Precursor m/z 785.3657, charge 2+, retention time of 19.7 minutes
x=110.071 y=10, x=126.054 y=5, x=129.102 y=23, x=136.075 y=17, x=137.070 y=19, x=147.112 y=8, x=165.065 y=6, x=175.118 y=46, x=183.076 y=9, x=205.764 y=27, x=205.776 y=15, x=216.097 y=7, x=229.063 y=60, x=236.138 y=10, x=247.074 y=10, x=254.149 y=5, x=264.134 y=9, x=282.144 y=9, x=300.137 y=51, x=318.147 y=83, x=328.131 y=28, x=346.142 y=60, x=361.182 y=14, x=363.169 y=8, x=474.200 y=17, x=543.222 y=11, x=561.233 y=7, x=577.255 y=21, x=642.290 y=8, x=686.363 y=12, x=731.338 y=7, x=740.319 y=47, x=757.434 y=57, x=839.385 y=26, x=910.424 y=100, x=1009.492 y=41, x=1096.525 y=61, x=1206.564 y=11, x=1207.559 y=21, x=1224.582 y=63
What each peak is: imm. Y at 136.075 | y1 at 175.118 | b2-CH4SO at 183.076 | internal QS at 216.097 | b2-H2O at 229.063 | b2 at 247.074 | b3-CH4SO at 282.144 | a3 at 318.147 | b3-H2O at 328.131 | b3 at 346.142 | y3 at 361.182 | b4 at 474.200 | b5-H2O at 543.222 | b5 at 561.233 | y5 at 577.255 | b6-H2O at 642.290 | b7 at 731.338 | y6 at 740.319 | y7 at 839.385 | y8 at 910.424 | y9 at 1009.492 | y10 at 1096.525 | y11-H2O at 1206.564 | y11-NH3 at 1207.559 | y11 at 1224.582
Potential peptides:
1. [Acetyl]-M[Oxidation]GVQSVAVYSEADR, confident
Backbone bonds with an ion: 10 of 13; Observed mass: 1568.717 Da; Residues the ladder does not order: M1-G2, S10-E11, A12-D13

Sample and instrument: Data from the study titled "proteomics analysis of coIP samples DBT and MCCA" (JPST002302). Organism of origin: Mus musculus. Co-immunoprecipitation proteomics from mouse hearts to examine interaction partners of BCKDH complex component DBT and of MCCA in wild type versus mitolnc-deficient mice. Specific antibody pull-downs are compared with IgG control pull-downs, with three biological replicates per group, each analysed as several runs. Sample details: genotype: wild type; treatment: anti-MCCA antibody pull-down. Peptides were generated by digestion with trypsin. Setup: Q Exactive, HCD.